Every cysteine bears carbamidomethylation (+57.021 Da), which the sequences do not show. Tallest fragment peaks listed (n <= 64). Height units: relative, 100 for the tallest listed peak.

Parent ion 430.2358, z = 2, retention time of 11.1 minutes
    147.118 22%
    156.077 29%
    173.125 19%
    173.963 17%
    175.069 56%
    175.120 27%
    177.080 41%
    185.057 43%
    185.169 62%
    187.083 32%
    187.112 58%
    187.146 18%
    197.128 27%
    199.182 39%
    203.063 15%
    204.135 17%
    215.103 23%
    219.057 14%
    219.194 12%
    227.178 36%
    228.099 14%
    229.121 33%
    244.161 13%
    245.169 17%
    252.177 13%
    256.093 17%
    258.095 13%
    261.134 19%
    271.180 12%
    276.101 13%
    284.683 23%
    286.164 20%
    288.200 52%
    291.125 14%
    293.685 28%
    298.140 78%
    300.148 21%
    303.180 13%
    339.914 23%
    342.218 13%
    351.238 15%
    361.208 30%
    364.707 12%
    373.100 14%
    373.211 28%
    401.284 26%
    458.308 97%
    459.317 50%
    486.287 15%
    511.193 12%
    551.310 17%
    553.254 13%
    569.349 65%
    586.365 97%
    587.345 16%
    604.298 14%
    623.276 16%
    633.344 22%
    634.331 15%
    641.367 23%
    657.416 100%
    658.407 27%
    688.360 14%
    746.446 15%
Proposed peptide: DSAQGLLR (firm)
Modified residues: none
Elemental formula: C35H62N12O13
Calculated mass: 858.4559 Da
Backbone bonds with an ion: 6 of 7
Measured neutral mass: 858.457 Da
Peaks accounted for: a_2 175.069, y_1 175.120, b_2-H2O 185.057, b_2 203.063, b_3-H2O 256.093, y_2-NH3 271.180, y_2 288.200, y_5²⁺ 293.685, y_3 401.284, y_4 458.308, y_5-NH3 569.349, y_5 586.365, y_6 657.416

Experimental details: Proteolysis was carried out with trypsin.